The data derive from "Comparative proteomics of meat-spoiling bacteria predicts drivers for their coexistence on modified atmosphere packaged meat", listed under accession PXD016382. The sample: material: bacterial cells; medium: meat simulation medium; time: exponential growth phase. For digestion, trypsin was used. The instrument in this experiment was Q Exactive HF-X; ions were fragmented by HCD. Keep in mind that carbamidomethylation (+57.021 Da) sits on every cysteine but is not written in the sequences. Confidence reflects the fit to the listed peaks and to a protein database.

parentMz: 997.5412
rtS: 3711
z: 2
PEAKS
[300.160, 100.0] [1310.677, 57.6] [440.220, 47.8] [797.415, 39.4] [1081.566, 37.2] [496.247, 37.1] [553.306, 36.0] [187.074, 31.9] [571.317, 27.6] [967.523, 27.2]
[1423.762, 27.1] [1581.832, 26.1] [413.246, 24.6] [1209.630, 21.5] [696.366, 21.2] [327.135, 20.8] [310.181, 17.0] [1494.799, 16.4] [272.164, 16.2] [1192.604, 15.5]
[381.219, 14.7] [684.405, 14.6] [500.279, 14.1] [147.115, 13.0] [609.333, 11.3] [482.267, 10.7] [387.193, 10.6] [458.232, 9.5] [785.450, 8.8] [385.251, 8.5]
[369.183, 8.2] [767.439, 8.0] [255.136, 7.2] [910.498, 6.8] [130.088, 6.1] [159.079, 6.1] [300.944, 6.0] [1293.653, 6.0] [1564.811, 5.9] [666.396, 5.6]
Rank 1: DALLSALTQNGITSIDAYK
Conf.: 99%
Other contenders: none
Molecular formula: C87H144N22O31; Precursor mass error: +15.6 ppm; Explained intensity: 88%; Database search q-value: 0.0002; Protein match: peptidylprolyl isomerase (BTBSAS_90081, A0A1D2KYS8); Position in protein: 97-115; Species: Brochothrix thermosphacta; Residues the ladder does not order: D1-A2
Matched peaks: 130.088: y1-NH3, 147.115: y1, 159.079: a2, 187.074: b2, 272.164: a3, 300.160: b3, 310.181: y2, 381.219: y3, 385.251: a4, 387.193: int(SIDA), 413.246: b4, 482.267: b5-H2O, 496.247: y4, 500.279: b5, 553.306: b6-H2O, 571.317: b6, 609.333: y5, 666.396: b7-H2O, 684.405: b7, 696.366: y6, 767.439: b8-H2O, 785.450: b8, 797.415: y7, 910.498: y8, 967.523: y9, 1081.566: y10, 1192.604: y11-NH3, 1209.630: y11, 1293.653: y12-NH3, 1310.677: y12, 1423.762: y13, 1494.799: y14, 1564.811: y15-NH3, 1581.832: y15